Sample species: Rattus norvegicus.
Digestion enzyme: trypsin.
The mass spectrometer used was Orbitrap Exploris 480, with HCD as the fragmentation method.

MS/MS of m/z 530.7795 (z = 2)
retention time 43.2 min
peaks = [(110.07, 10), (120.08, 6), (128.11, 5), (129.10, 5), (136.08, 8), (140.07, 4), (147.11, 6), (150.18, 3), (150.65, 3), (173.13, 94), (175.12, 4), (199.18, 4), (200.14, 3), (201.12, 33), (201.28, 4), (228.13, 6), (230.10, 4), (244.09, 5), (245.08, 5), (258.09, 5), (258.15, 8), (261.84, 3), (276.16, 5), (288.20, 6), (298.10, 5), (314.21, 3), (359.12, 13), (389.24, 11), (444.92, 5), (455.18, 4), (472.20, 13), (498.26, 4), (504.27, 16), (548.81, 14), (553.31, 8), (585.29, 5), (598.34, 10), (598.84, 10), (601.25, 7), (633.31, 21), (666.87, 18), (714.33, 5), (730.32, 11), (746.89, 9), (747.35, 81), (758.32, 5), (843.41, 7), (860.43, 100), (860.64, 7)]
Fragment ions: 147.11 (y1) | 276.16 (y2) | 389.24 (y3) | 504.27 (y4) | 633.31 (y5) | 747.35 (y6) | 860.43 (y7) | 201.12 (b2) | 314.21 (b3) | 129.10 (y1-H2O) | 258.15 (y2-H2O) | 730.32 (y6-NH3) | 843.41 (y7-NH3) | 173.13 (a2) | 200.14 (internal LN-CO) | 228.13 (internal LN) | 244.09 (internal NE) | 245.08 (internal ED) | 359.12 (internal NED) | 472.20 (internal LNED)
Candidate: SLLNEDLEK
Probability correct: 0.99
PTMs: none | Precursor error: -0.3 ppm | Explained intensity: 71% | Source protein: Protein kinase C and casein kinase substrate in neurons protein 1 (Pacsin1, Q9Z0W5) | Residues: 101-109 | Protein's organism: Rattus norvegicus | Measured neutral mass: 1059.544 Da | Cleavage: one end was not made by the enzyme